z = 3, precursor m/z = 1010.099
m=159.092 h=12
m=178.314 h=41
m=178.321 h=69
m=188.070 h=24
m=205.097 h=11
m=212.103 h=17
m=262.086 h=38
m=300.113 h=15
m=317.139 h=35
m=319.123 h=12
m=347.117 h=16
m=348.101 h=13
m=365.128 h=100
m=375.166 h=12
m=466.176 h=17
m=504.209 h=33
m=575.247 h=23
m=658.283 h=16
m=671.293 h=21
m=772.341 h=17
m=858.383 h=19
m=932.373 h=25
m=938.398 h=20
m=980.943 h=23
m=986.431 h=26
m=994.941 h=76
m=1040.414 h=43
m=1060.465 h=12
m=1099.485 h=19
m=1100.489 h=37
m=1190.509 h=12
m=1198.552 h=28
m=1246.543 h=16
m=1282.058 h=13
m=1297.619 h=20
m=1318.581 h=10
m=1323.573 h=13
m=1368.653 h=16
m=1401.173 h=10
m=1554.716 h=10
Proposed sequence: C[Carbamidomethyl]RPQETC[Carbamidomethyl]KEQGGQGVC[Carbamidomethyl]LPNYEATC[Carbamidomethyl]W
ID confidence: 0.99
PTMs: carbamidomethylation on C1, carbamidomethylation on C7, carbamidomethylation on C16 and carbamidomethylation on C24
Intensity explained: 68%
Species: Homo sapiens
Neutral mass: 3027.275 Da
Specificity: one end was not made by the enzyme
Residues the ladder does not order: C1-R2, P3-E5, E9-V15, P18-N19, Y20-E21
Peak identities:
365.13,y2
994.94,b17++
1040.41,y8
262.09,TC[Carbamidomethyl] internal
1100.49,b19++
317.14,b2
504.21,PNYE internal
986.43,b17-NH3++
932.37,b7
575.25,PNYEA internal
671.29,b5
938.40,b16++
858.38,b15++
466.18,y3
212.10,PN internal
772.34,b6
1246.54,b21++
347.12,y2-H2O
300.11,b2-NH3
1282.06,b22++
1323.57,b23-H2O++
159.09,W immonium
375.17,PNY internal
1060.47,b8
205.10,y1

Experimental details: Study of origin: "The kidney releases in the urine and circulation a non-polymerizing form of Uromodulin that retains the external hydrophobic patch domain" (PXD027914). Taxon: Homo sapiens. The sample: method: Orbitrap Fusion Lumos, chymotrypsin digest, EThcD. Digestion: chymotrypsin. Fragmented by HCD.